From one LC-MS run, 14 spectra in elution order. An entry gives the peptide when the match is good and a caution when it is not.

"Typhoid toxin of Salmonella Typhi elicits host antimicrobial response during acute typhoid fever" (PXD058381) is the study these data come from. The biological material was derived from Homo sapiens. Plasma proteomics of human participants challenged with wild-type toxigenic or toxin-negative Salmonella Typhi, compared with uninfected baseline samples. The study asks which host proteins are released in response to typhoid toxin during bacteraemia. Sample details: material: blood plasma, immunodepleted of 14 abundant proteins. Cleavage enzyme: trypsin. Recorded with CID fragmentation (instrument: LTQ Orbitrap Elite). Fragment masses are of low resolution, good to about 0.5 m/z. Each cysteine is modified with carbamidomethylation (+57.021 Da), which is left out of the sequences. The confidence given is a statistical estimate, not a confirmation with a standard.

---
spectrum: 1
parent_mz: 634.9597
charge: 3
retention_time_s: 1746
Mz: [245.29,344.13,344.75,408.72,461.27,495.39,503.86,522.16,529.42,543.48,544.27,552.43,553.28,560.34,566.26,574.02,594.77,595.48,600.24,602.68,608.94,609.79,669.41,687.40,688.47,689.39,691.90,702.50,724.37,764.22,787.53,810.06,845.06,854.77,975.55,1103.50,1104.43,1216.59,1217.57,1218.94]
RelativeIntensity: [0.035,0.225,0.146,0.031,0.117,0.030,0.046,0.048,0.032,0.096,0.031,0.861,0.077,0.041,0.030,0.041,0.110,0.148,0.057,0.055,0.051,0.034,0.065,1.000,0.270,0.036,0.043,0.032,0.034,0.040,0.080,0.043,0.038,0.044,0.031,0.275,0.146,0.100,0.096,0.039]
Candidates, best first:
#1 (+27.99)-ATEDEGSEQKIPEATNR (prob. 0.35)
#2 something else (prob. 0.65)
Measured neutral mass: 1901.857 Da
Peak identities: 687.40: y6; 552.43: b10(2+); 1103.50: b10; 688.47: y6 iso1; 344.13: y6(2+); 1104.43: b10 iso1; 461.27: y4; 1216.59: b11; 543.48: b10-18(2+); 1217.57: b11 iso1; 787.53: y14(2+); 669.41: y6-18; 608.94: b11(2+); 975.55: b9

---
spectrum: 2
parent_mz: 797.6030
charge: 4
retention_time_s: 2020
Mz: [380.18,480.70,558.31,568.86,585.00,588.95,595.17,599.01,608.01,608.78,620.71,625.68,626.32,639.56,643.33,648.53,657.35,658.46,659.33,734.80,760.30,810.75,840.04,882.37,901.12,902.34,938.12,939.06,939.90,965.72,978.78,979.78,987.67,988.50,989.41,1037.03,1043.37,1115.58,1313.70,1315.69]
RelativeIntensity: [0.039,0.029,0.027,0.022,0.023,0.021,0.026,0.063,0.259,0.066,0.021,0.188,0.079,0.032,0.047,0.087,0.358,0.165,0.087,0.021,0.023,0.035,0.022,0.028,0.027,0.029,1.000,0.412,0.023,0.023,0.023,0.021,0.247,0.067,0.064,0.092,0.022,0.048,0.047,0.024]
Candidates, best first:
#1 HPYTGPSCSQVVPVCRPNPCQN(+0.98)GATCSR (prob. 0.30)
#2 something else (prob. 0.70)
Measured neutral mass: 3186.383 Da
Peak identities: 938.12: y16(2+); 657.35: b12(2+); 608.01: b11(2+); 987.67: y17(2+) or b9; 625.68: y16(3+); 1037.03: y18(2+); 648.53: b12-18(2+); 1115.58: b10; 1313.70: b12; 380.18: b3-18; 882.37: b8-18; 558.31: b10(2+)

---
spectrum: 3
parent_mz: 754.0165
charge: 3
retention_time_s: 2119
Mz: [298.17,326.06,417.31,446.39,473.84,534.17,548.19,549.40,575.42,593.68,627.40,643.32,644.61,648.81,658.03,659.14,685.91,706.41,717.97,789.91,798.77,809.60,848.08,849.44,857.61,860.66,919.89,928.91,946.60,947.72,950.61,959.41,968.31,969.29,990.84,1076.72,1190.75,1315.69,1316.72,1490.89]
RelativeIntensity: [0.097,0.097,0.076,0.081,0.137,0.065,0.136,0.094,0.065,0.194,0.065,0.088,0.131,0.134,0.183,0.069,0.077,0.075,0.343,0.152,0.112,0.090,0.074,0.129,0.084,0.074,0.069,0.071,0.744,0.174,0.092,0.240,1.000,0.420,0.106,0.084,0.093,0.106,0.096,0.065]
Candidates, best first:
#1 (+27.99)-CHPGYKPTTDEPTTVICQK (prob. 0.85)
#2 something else (prob. 0.15)
Calculated mass: 2259.0300 Da | Precursor error: -1.0 ppm | Bonds covered: 8 of 18 | Taxon: Homo sapiens | Measured neutral mass: 2259.028 Da
Peak identities: 968.31: y17(2+); 946.60: y8; 959.41: y17-18(2+) or y17-17(2+); 593.68: b10(2+); 658.03: b11(2+); 947.72: y8 iso1; 473.84: y8(2+); 548.19: y4; 648.81: b11-18(2+); 849.44: y7; 798.77: b14-18(2+) or b14-17(2+); 298.17: a2; 326.06: b2; 1190.75: y10; 809.60: y14(2+); 643.32: b5; 417.31: y3-18; 706.41: b12(2+); 848.08: b15-18(2+); 919.89: y16(2+)

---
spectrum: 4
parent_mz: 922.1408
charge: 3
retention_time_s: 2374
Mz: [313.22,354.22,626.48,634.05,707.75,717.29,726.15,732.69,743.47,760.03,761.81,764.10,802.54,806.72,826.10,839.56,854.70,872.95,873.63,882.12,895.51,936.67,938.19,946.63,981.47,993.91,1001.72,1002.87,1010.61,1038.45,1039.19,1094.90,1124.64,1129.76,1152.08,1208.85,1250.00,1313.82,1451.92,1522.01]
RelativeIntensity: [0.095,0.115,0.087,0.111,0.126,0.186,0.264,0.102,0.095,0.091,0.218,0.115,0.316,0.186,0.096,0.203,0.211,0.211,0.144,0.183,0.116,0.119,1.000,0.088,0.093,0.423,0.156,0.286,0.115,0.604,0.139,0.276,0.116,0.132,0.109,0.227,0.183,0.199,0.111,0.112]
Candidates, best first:
#1 FTVNNLAEPQKAPSHQ(+0.98)QATTAGSPLR (prob. 0.45)
#2 FTVNNLAEPQKAPSHQQATTAGSPLR at M+1 (prob. 0.15)
#3 FTVNNLAEPQKAPSHQQ(+0.98)ATTAGSPLR (prob. 0.05)
#4 something else (prob. 0.35)
Measured neutral mass: 2763.401 Da
Peak identities (best match): 1038.45: y20(2+); 802.54: y8; 761.81: y15(2+); 839.56: y24(3+); 1313.82: b12; 806.72: y23(3+); 1001.72: y10; 873.63: y9; 1451.92: y14; 1152.08: y22(2+); 826.10: y16(2+); 743.47: b7-17; 946.63: b17(2+); 626.48: y18(3+)

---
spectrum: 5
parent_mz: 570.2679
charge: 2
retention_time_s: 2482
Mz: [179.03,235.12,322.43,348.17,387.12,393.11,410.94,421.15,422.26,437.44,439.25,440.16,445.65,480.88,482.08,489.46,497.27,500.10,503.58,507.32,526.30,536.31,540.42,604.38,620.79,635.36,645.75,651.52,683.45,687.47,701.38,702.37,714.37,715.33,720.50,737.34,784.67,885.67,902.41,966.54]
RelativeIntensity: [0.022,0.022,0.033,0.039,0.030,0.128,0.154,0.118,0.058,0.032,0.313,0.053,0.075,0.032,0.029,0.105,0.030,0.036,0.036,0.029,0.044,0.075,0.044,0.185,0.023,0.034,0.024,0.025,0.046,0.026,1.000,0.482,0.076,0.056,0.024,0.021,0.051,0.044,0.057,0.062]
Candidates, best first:
#1 (+27.99)-WSHPPSCIK (prob. 0.80)
#2 WS(+27.99)HPPSCIK (prob. 0.05)
#3 something else (prob. 0.15)
Taxon: Homo sapiens | Measured neutral mass: 1138.521 Da
Peak identities (best match): 701.38: y6; 702.37: y6 iso1; 439.25: b3; 604.38: y5; 410.94: y7-18(2+) or a3; 421.15: b3-18; 489.46: y4-18; 536.31: b4; 440.16: b3 iso1; 683.45: y6-18; 507.32: y4; 720.50: b6

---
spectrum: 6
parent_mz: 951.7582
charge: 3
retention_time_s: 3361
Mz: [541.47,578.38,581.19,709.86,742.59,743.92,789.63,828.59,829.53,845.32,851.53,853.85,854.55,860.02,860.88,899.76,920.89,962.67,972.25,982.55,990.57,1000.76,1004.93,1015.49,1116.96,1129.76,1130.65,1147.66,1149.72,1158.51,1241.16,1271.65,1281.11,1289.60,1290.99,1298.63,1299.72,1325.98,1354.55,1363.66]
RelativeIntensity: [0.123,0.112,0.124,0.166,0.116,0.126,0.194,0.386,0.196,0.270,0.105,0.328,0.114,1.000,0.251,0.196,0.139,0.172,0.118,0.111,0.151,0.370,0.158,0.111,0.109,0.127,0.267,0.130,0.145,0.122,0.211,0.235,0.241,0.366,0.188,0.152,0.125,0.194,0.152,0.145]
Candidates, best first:
#1 (+27.99)-FTPTETNKAEQCCEETASSISLHGK (prob. 0.30)
#2 something else (prob. 0.70)
Measured neutral mass: 2852.253 Da
Peak identities: 860.02: y23(3+); 828.59: y8; 1000.76: y10; 853.85: y15(2+); 1130.65: b10-17; 899.76: y9; 829.53: y8 iso1; 1325.98: b23(2+); 1354.55: b24(2+); 1147.66: b10; 1129.76: y11; 541.47: y5

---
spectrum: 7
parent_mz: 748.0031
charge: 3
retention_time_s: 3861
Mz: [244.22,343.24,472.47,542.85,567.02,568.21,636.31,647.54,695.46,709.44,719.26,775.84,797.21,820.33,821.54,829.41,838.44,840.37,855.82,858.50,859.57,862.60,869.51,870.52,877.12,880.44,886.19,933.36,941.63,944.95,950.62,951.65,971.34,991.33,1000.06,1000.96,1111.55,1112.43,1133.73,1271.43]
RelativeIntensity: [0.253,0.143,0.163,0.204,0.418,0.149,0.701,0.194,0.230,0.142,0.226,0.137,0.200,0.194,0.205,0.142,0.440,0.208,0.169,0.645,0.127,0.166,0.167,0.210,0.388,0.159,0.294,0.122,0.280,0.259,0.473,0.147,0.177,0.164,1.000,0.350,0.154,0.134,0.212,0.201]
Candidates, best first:
#1 (+27.99)-KCSYTEDAQCIDGTIEVPK (prob. 0.70)
#2 KCS(+27.99)YTEDAQCIDGTIEVPK (prob. 0.10)
#3 something else (prob. 0.20)
Measured neutral mass: 2240.987 Da
Peak identities (best match): 1000.06: b17(2+); 636.31: b10(2+); 858.50: y8; 950.62: b16(2+); 838.44: y15(2+); 567.02: b4; 886.19: b15(2+); 244.22: y2; 840.37: y8-18; 1271.43: b10; 797.21: b6; 820.33: b14-18(2+); 971.34: y9; 991.33: b17-17(2+) or b17-18(2+); 472.47: y4; 1111.55: b9; 568.21: b4 iso1; 343.24: y3; 829.41: b14(2+) or y15-18(2+); 1112.43: b9 iso1; 859.57: y8 iso1

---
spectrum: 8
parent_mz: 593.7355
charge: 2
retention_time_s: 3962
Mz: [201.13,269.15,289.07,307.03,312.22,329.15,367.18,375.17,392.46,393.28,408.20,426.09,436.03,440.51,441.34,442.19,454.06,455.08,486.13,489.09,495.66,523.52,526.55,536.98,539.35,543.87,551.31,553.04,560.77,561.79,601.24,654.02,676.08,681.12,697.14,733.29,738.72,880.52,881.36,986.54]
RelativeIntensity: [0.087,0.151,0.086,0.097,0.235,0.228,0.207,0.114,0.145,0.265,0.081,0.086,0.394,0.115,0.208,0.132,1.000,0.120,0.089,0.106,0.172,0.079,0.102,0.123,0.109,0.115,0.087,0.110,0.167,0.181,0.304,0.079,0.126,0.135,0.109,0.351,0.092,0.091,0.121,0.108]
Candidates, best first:
#1 (+27.99)-DYFM(+15.99)PCPGR (prob. 0.85)
#2 something else (prob. 0.15)
Calculated mass: 1185.4583 Da | Precursor error: -1.6 ppm | Bonds covered: 5 of 8 | Taxon: Homo sapiens | Measured neutral mass: 1185.456 Da
Peak identities: 454.06: b3; 436.03: b3-18; 733.29: y6; 601.24: b4; 312.22: y3-17; 329.15: y3; 367.18: y6(2+); 455.08: b3 iso1; 489.09: y4; 307.03: b2; 880.52: y7; 289.07: b2-18; 426.09: a3

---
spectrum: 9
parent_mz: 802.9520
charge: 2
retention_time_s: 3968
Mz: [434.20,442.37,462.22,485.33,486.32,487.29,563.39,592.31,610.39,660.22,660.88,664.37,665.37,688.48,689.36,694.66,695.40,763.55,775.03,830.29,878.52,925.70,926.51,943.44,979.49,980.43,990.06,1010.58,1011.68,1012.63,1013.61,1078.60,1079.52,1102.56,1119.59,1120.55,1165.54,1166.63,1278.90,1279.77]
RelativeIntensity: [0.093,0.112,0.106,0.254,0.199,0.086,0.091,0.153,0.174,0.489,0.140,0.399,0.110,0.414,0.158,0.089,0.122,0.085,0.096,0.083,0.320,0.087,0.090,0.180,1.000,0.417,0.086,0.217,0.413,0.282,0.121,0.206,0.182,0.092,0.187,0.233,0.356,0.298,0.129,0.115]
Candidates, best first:
#1 (+27.99)-SLQKFGSITNQLLK (prob. 0.25)
#2 S(+27.99)LQKFGSITNQLLK (prob. 0.05)
#3 something else (prob. 0.70)
Measured neutral mass: 1603.889 Da
Peak identities (best match): 485.33: b4; 1120.55: y10; 1102.56: y10-18

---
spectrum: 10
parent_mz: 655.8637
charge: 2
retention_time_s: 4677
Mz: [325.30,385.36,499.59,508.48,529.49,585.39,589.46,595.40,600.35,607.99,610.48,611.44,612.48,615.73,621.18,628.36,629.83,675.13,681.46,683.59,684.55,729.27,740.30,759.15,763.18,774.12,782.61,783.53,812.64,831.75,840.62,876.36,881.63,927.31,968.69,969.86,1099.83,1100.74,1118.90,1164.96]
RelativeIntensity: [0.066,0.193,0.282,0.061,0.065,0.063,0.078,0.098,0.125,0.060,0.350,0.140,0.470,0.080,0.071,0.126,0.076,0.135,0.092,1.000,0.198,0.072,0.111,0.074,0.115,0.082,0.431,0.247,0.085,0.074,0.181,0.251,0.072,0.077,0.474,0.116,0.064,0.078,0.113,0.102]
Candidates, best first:
#1 K(+27.99)GEWVALNPLR (prob. 0.45)
#2 (+27.99)-KGEWVALNPLR (prob. 0.40)
#3 something else (prob. 0.15)
Taxon: Homo sapiens | Measured neutral mass: 1309.713 Da
Peak identities (best match): 683.59: y6; 968.69: y8; 612.48: y5; 782.61: y7; 610.48: b5-18; 499.59: y4; 783.53: y7 iso1; 684.55: y6 iso1; 385.36: y3; 628.36: b5; 969.86: y8 iso1; 595.40: y5-17; 681.46: b6-18; 812.64: b7; 325.30: b3-18; 529.49: b4

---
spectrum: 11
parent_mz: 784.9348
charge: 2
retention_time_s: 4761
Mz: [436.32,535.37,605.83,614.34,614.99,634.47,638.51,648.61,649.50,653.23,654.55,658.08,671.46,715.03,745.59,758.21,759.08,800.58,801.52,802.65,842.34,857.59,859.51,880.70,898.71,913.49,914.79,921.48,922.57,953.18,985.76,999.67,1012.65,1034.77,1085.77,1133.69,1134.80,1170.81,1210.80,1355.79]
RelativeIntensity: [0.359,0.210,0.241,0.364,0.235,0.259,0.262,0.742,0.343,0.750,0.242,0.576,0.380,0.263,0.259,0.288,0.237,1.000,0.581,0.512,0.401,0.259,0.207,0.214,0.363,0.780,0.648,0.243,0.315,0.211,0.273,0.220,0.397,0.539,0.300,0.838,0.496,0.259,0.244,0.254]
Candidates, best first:
#1 (+27.99)-LLSGGNTLHLVSTTK (prob. 0.90)
Calculated mass: 1567.8570 Da | Precursor error: -1.2 ppm | Bonds covered: 8 of 14 | Taxon: Homo sapiens | Measured neutral mass: 1567.855 Da
Peak identities: 1133.69: b11; 648.61: y6; 658.08: y13(2+); 1034.77: b10; 1134.80: b11 iso1; 671.46: b7; 614.34: y12(2+); 898.71: y8; 436.32: y4; 649.50: y6 iso1; 1170.81: y11; 1210.80: y12-17; 921.48: b9; 654.55: b7-17; 999.67: y9; 880.70: y8-18; 535.37: y5

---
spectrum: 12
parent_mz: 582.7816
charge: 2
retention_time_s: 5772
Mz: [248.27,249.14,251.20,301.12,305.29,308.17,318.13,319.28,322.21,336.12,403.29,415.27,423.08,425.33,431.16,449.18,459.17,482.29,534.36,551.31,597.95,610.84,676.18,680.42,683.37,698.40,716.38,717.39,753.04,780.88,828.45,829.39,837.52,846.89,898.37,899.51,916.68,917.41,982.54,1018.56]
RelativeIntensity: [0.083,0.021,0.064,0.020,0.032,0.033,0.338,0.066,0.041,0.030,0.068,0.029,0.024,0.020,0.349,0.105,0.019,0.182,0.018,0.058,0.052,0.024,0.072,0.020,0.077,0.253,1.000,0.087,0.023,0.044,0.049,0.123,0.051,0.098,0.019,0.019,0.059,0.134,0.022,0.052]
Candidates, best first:
#1 (+27.99)-GYSIFSYATK (prob. 0.85)
#2 something else (prob. 0.15)
Calculated mass: 1163.5499 Da | Precursor error: -1.1 ppm | Bonds covered: 6 of 9 | Taxon: Homo sapiens | Measured neutral mass: 1163.549 Da
Peak identities: 716.38: y6; 431.16: b4-18; 318.13: b3-18; 698.40: y6-18; 482.29: y4; 917.41: b8; 829.39: y7; 449.18: b4; 717.39: y6 iso1; 248.27: y2; 683.37: b6; 916.68: y8; 551.31: y5-18; 1018.56: b9; 828.45: b7-18; 308.17: a3; 336.12: b3; 415.27: y7(2+)

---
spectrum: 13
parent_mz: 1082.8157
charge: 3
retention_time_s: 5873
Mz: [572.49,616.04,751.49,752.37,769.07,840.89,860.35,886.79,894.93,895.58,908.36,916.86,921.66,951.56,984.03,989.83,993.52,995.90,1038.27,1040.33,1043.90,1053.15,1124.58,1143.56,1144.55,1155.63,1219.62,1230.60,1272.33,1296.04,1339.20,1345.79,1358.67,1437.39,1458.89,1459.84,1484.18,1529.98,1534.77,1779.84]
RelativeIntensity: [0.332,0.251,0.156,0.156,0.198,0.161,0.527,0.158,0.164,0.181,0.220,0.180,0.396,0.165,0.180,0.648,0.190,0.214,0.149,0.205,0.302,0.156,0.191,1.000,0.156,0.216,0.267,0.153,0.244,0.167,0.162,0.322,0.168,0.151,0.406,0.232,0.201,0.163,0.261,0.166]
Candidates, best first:
#1 VYPGEQYTYMLLATEEQSPGEGD(-18.01)GNCVTR (prob. 0.25)
#2 VYPGEQYTYMLLATEEQSPGEGDGNCVT(-18.01)R (prob. 0.15)
#3 something else (prob. 0.60)
Measured neutral mass: 3245.425 Da
Peak identities (best match): 1143.56: y11; 989.83: y9; 860.35: y8; 1458.89: b12; 921.66: b8-17; 572.49: y11(2+); 1345.79: b11; 1043.90: b18-18(2+); 616.04: y12(2+); 1459.84: b12 iso1; 1358.67: y13; 951.56: y18(2+); 894.93: y17(2+); 1529.98: b13; 1144.55: y11 iso1; 1230.60: y12

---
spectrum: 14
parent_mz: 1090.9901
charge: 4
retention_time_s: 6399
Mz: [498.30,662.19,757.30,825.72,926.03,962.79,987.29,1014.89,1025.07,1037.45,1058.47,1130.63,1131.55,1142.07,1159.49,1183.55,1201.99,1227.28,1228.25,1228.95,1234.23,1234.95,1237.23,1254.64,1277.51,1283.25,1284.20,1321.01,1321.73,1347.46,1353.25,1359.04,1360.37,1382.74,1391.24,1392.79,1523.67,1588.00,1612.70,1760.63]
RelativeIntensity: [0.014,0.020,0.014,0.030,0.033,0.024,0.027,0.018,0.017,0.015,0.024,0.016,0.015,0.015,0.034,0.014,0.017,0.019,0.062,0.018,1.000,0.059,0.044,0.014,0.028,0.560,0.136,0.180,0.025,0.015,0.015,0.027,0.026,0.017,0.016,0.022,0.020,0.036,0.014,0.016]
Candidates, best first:
#1 DTANLFPQTSLTLHMW(+31.99)PDTEGTFNVECLTTDHYTGGMK (prob. 0.25)
#2 DTANLFPQTSLTLHM(+31.99)WPDTEGTFNVECLTTDHYTGGMK (prob. 0.05)
#3 something else (prob. 0.70)
Measured neutral mass: 4359.931 Da
Peak identities (best match): 1234.23: y32(3+); 1283.25: y33(3+); 1321.01: y34(3+); 1237.23: y22(2+); 662.19: b6